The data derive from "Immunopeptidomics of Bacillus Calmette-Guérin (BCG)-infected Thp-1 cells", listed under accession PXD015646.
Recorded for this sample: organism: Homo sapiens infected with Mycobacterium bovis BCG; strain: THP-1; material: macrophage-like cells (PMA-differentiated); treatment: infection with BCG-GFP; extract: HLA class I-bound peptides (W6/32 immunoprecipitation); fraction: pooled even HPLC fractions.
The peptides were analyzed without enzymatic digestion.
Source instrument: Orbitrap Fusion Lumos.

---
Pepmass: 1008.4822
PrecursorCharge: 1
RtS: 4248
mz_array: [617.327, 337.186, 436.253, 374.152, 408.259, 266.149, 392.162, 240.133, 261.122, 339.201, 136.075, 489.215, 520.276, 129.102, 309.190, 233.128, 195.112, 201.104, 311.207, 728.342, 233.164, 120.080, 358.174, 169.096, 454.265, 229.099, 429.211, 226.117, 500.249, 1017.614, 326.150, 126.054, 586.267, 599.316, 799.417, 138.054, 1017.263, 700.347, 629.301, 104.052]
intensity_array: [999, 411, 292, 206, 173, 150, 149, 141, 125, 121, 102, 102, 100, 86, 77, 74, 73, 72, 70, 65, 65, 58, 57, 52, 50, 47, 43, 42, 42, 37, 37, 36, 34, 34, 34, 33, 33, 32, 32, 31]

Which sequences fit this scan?
MPYPPAAVY (99%)

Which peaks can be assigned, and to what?
- 104.052: Imm-M
- 136.075: Imm-Y
- 201.104: a2
- 229.099: b2
- 240.133: int(PAA)
- 266.149: int(PPA)
- 337.186: int(PPAA)
- 339.201: int(PAAV)
- 358.174: int(PYP)
- 392.162: b3
- 429.211: int(YPPA)
- 436.253: int(PPAAV)
- 489.215: b4
- 520.276: y5
- 586.267: b5
- 617.327: y6
- 700.347: a7
- 728.342: b7

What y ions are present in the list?
y5 and y6.

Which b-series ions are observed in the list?
b2, b3, b4, b5 and b7.

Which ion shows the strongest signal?
The signal at m/z 617.327 corresponds to y6, namely the last 6 residues (PPAAVY), charge 1+.

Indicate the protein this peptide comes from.
Microtubule organization protein AKNA (AKNA, Q7Z591, Homo sapiens), residues 1349 to 1357.